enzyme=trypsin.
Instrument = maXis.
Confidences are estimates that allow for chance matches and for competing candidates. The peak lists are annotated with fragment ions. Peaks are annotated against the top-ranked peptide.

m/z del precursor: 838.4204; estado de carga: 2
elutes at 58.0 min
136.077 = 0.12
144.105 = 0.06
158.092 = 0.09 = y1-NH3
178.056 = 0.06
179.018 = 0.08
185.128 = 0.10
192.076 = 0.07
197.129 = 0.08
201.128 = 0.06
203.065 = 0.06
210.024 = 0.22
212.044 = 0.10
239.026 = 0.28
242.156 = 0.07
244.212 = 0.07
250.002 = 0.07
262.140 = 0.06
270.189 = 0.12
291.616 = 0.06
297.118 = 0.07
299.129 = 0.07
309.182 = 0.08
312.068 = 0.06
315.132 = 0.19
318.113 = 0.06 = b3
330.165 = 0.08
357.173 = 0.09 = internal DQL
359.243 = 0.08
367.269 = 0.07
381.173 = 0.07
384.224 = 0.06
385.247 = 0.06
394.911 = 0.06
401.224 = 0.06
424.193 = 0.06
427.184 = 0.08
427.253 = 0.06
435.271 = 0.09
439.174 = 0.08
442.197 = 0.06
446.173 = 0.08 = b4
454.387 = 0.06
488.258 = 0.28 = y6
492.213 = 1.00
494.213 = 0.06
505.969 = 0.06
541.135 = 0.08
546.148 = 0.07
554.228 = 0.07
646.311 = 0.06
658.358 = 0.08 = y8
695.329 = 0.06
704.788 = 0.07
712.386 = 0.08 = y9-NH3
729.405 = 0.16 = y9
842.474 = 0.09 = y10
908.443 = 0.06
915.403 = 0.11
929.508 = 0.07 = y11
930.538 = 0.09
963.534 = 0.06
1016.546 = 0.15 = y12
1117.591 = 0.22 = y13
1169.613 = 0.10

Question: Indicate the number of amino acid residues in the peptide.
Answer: The peptide has 18 residues.

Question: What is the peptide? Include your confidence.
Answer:
#1 MADQLTSSLAGLGGAGAR (prob. 0.99)

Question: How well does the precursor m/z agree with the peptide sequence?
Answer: Theoretical m/z = 838.4252, thus error = -5.8 ppm.

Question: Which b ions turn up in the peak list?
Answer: b3 and b4.

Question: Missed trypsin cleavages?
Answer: Missed sites: 0.

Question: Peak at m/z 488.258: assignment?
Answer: m/z 488.258 represents y6, namely the last 6 residues (GGAGAR), charge 1+.